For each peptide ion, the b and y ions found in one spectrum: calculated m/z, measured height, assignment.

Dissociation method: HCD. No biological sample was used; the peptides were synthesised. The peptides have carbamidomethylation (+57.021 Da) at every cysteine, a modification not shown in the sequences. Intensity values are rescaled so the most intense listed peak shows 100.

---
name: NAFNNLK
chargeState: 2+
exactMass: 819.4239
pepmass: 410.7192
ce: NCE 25
masses: [147.113, 186.087, 260.197, 318.179, 333.156, 353.698, 374.240, 488.283, 635.351, 706.388]
heights: [8, 26, 6, 4, 5, 4, 8, 44, 100, 23]
assignment: ["y1", "b2", "y2", "y5^2", "b3", "y6^2", "y3", "y4", "y5", "y6"]

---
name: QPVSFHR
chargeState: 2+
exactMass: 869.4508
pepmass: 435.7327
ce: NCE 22
masses: [175.119, 226.119, 273.643, 312.178, 323.177, 325.187, 371.703, 459.246, 546.278, 645.347, 742.399]
heights: [47, 1, 32, 52, 32, 4, 19, 42, 100, 76, 5]
assignment: ["y1", "b2", "y4^2", "y2", "y5^2", "b3", "y6^2", "y3", "y4", "y5", "y6"]

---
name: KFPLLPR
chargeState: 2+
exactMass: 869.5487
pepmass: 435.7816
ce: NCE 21
masses: [272.172, 276.171, 298.200, 371.734, 385.256, 498.340, 595.393, 742.461]
heights: [1, 26, 24, 12, 2, 3, 100, 22]
assignment: ["y2", "b2", "y5^2", "y6^2", "y3", "y4", "y5", "y6"]